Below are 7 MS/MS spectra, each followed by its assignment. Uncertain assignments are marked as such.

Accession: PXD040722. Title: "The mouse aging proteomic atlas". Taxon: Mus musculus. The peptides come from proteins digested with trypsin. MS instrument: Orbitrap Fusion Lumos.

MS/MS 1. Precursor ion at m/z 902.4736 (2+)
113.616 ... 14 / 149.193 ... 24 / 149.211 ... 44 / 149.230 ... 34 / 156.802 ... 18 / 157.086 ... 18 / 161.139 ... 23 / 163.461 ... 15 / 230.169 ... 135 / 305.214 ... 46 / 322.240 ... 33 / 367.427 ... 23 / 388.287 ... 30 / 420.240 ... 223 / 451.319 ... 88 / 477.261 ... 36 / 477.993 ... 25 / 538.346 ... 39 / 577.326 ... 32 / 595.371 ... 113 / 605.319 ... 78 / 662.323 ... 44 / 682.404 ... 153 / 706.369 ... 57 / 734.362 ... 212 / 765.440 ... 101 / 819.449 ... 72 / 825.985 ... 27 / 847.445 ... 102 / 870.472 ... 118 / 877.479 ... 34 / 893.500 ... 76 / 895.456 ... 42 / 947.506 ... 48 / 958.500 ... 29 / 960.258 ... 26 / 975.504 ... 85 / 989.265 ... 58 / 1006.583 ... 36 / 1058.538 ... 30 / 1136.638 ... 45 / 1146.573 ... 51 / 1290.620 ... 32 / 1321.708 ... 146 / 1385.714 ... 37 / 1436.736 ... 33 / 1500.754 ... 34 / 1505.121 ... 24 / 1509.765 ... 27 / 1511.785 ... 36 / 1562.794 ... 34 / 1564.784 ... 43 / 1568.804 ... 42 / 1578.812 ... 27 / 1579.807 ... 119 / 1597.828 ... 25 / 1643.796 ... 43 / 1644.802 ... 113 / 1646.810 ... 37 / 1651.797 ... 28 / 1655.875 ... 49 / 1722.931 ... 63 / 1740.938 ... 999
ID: [+304.2071]-N[+0.9840]GQEIQM[+15.9949]SGSK[+304.2071] (prob. 99%)
Annotated peaks: 451.32 [y1] | 538.35 [y2] | 595.37 [y3] | 682.40 [y4] | 420.24 [b1] | 477.26 [b2] | 605.32 [b3] | 734.36 [b4] | 847.45 [b5] | 975.50 [b6] | 765.44 [y5-CH4SO] | 893.50 [y6-CH4SO] | 1006.58 [y7-CH4SO] | 1058.54 [b7-CH4SO] | 577.33 [a3] | 706.37 [a4] | 819.45 [a5] | 947.51 [a6] | 870.47 [parent-CH4SO++] | 305.21 [whole tag]

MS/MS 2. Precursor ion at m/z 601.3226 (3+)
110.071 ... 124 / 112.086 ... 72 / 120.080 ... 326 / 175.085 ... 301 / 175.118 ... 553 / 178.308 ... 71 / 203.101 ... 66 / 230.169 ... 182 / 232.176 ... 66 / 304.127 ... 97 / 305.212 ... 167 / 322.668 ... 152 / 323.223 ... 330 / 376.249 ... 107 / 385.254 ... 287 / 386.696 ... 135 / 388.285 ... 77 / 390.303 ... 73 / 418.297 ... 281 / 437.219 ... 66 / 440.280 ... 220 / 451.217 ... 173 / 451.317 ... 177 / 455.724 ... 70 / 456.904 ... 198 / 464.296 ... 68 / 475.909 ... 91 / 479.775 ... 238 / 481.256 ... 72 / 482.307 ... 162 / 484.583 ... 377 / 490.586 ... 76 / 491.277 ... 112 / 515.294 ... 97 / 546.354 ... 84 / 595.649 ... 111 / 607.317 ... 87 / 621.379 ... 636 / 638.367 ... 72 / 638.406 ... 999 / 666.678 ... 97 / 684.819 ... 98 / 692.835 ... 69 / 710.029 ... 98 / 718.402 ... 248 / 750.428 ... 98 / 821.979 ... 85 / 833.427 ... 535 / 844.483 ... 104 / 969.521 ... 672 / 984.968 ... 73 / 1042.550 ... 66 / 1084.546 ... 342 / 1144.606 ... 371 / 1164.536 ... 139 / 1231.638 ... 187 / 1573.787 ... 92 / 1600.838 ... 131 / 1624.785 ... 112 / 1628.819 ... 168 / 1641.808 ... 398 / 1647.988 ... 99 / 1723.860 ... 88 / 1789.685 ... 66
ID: [+304.2071]-IQGDDW[+15.9949]EPRPLR (prob. 75%)
Annotated peaks: 175.12 [y1] | 385.25 [y3] | 638.41 [y5] | 969.52 [y7] | 1084.55 [y8] | 692.84 [y11++] | 418.30 [b1] | 546.35 [b2] | 718.40 [b4] | 833.43 [b5] | 1164.54 [b7] | 621.38 [y5-NH3] | 750.43 [y6-NH3] | 390.30 [a1] | 595.65 [parent-NH3+++] | 464.30 [internal PRPL] | 112.09 [Imm-R-NH3] | 305.21 [whole tag]

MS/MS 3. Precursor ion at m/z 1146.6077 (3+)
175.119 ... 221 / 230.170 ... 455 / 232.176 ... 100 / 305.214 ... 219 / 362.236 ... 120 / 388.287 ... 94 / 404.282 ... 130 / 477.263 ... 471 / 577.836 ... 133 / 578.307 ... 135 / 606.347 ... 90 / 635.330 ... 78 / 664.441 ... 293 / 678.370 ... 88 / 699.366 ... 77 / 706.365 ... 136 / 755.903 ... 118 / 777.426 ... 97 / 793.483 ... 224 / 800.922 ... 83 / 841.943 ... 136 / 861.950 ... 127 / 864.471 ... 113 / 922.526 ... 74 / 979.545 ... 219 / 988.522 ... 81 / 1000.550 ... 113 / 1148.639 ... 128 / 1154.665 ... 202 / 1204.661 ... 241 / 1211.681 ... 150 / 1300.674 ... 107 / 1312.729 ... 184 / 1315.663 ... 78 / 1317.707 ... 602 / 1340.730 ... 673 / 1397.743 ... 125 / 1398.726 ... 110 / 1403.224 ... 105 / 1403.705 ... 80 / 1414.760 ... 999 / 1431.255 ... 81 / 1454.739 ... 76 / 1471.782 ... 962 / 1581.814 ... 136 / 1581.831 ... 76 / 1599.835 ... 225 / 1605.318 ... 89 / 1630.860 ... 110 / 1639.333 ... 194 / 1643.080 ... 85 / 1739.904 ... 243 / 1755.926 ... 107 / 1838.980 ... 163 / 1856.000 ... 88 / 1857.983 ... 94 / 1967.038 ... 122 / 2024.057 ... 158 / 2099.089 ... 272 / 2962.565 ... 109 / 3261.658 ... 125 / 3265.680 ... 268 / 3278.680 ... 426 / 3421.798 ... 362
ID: none found

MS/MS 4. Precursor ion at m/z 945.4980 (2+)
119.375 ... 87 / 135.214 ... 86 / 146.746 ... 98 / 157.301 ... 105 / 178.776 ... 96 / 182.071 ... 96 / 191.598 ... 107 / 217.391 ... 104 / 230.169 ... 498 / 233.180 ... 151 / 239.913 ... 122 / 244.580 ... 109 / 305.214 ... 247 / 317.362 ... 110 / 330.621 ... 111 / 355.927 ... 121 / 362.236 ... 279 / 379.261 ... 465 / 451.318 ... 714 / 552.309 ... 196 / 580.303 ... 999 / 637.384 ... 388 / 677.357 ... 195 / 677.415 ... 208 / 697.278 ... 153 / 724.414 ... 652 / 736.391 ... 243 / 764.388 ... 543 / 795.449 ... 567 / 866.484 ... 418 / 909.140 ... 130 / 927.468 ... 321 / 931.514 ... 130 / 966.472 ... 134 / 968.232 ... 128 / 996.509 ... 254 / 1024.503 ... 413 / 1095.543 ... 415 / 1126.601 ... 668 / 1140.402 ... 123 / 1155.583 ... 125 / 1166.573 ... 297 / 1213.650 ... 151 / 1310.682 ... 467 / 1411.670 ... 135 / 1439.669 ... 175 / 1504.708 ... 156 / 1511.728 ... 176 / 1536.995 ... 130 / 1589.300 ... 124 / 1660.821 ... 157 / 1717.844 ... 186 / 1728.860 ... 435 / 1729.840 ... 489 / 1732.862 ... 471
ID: [+304.2071]-GW[+31.9898]PSPYAASGEK[+304.2071] (prob. 90%)
Annotated peaks: 451.32 [y1] | 637.38 [y3] | 724.41 [y4] | 795.45 [y5] | 866.48 [y6] | 1126.60 [y8] | 1213.65 [y9] | 1310.68 [y10] | 362.24 [b1] | 580.30 [b2] | 677.36 [b3] | 764.39 [b4] | 1024.50 [b6] | 1095.54 [b7] | 1166.57 [b8] | 1439.67 [b11] | 1511.73 [y11-NH3] | 552.31 [a2] | 736.39 [a4] | 996.51 [a6] | 1411.67 [a11] | 305.21 [whole tag]

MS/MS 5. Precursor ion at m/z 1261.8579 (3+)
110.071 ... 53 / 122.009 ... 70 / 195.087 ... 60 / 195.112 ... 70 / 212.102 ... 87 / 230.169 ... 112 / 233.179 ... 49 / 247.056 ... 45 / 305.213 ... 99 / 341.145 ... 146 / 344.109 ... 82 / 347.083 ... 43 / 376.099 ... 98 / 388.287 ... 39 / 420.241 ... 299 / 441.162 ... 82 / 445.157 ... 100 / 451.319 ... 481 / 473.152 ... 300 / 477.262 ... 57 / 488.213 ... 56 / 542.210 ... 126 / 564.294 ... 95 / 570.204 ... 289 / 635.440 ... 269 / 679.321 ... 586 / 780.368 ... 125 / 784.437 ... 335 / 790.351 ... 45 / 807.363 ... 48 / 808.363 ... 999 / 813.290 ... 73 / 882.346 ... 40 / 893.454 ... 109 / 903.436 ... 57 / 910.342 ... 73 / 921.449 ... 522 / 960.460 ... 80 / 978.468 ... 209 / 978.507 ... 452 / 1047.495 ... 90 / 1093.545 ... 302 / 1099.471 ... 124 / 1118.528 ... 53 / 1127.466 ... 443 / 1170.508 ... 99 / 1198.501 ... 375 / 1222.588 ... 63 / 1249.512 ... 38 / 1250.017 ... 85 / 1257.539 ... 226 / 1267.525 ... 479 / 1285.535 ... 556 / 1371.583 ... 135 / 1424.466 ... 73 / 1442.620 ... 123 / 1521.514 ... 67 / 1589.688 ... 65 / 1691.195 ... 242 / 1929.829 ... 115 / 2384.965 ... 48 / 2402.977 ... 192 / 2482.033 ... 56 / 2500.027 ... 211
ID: [+304.2071]-DGSDELGC[+45.9877]ASPPPC[+45.9877]EPNEFAC[+45.9877]EN[+0.9840]GHC[+45.9877]ALK[+304.2071] (prob. 90%)
Annotated peaks: 451.32 [y1] | 635.44 [y3] | 784.44 [y4] | 1093.55 [y7] | 1222.59 [y8] | 1371.58 [y9] | 1442.62 [y10] | 1589.69 [y11] | 1929.83 [y14] | 1250.02 [y19++] | 420.24 [b1] | 477.26 [b2] | 564.29 [b3] | 679.32 [b4] | 808.36 [b5] | 921.45 [b6] | 978.47 [b7] | 1127.47 [b8] | 1198.50 [b9] | 1285.54 [b10] | 2384.97 [y18-NH3] | 790.35 [b5-H2O] | 903.44 [b6-H2O] | 960.46 [b7-H2O] | 1267.53 [b10-H2O] | 780.37 [a5] | 893.45 [a6] | 1099.47 [a8] | 1170.51 [a9] | 1257.54 [a10] | 195.09 [internal GH] | 195.11 [internal PP] | 212.10 [internal PN] | 247.06 [internal PC[+45.9877]] | 341.15 [internal EPN] | 344.11 [internal PPC[+45.9877]] | 376.10 [internal PC[+45.9877]E] | 441.16 [internal PPPC[+45.9877]] | 473.15 [internal PPC[+45.9877]E] | 488.21 [internal PNEF] | 570.20 [internal PPPC[+45.9877]E] | 110.07 [Imm-H] | 305.21 [whole tag]

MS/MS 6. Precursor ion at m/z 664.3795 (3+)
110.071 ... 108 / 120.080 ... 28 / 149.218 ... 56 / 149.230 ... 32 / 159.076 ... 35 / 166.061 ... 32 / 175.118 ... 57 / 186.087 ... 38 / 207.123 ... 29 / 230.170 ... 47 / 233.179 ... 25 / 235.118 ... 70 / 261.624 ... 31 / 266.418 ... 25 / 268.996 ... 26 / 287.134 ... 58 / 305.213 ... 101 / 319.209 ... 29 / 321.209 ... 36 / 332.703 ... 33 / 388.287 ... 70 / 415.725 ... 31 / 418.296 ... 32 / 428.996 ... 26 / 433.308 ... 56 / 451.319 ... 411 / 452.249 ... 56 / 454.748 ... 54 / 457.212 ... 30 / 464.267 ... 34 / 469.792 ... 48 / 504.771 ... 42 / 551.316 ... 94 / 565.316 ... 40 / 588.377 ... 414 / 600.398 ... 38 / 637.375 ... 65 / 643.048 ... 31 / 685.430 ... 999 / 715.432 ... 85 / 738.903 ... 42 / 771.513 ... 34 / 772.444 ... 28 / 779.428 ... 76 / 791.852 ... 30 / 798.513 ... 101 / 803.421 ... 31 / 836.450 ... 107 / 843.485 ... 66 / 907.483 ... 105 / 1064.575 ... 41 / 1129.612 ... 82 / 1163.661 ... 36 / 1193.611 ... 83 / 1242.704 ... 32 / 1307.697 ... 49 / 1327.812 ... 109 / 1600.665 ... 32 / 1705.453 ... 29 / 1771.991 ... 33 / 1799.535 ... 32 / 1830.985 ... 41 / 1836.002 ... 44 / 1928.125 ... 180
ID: [+304.2071]-M[+15.9949]VIDGATGQLPHK[+304.2071] (prob. 99%)
Annotated peaks: 451.32 [y1] | 588.38 [y2] | 685.43 [y3] | 798.51 [y4] | 452.25 [b1] | 551.32 [b2] | 779.43 [b4] | 836.45 [b5] | 907.48 [b6] | 1193.61 [b9] | 433.31 [y1-H2O] | 715.43 [b4-CH4SO] | 843.49 [b6-CH4SO] | 1129.61 [b9-CH4SO] | 1242.70 [b10-CH4SO] | 643.05 [parent-CH4SO+++] | 159.08 [internal TG] | 186.09 [internal GQ] | 207.12 [internal PH-CO] | 235.12 [internal PH] | 287.13 [internal TGQ] | 110.07 [Imm-H] | 305.21 [whole tag]

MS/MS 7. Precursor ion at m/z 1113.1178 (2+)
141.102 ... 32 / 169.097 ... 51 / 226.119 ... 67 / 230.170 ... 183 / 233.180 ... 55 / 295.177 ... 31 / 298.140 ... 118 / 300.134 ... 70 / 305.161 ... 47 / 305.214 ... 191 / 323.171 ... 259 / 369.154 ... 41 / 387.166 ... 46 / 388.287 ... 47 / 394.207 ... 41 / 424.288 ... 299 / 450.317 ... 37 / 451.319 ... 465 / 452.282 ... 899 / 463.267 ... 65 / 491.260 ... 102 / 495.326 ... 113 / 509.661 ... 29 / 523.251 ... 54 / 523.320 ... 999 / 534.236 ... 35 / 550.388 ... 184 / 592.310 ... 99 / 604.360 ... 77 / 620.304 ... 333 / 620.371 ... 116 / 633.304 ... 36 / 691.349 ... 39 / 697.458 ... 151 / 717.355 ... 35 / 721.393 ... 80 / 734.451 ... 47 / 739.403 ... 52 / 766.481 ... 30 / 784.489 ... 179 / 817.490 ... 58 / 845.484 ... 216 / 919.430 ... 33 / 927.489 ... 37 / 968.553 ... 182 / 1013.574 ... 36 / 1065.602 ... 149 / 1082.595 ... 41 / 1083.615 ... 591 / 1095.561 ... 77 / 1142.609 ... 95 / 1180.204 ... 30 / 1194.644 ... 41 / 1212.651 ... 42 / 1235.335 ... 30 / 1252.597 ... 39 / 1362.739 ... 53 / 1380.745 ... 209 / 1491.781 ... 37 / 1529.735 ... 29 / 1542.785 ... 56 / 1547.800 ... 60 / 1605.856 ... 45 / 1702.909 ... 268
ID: [+304.2071]-FAPPQPAEPW[+15.9949]SFVK[+304.2071] (prob. 40%); alternatively [+304.2071]-FAPPQPAEP[+15.9949]WSFVK[+304.2071] (prob. 30%)
Annotated peaks under the best match: 451.32 [y1] | 550.39 [y2] | 697.46 [y3] | 784.49 [y4] | 1083.62 [y6] | 1212.65 [y7] | 1380.75 [y9] | 1605.86 [y11] | 1702.91 [y12] | 452.28 [b1] | 523.32 [b2] | 620.37 [b3] | 845.48 [b5] | 1013.57 [b7] | 1142.61 [b8] | 766.48 [y4-H2O] | 968.55 [y5-H2O] | 1065.60 [y6-H2O] | 1194.64 [y7-H2O] | 1362.74 [y9-H2O] | 1491.78 [y10-NH3] | 424.29 [a1] | 495.33 [a2] | 817.49 [a5] | 141.10 [internal AP-CO] | 169.10 [internal AP] | 226.12 [internal PQ] | 298.14 [internal PAE] | 300.13 [internal PW[+15.9949]] | 323.17 [internal PPQ] | 369.15 [internal PW[+15.9949]S-H2O] | 387.17 [internal PW[+15.9949]S] | 394.21 [internal APPQ] | 491.26 [internal PPQPA] | 523.25 [internal PQPAE] | 534.24 [internal PW[+15.9949]SF] | 620.30 [internal PPQPAE] | 633.30 [internal PW[+15.9949]SFV] | 305.21 [whole tag]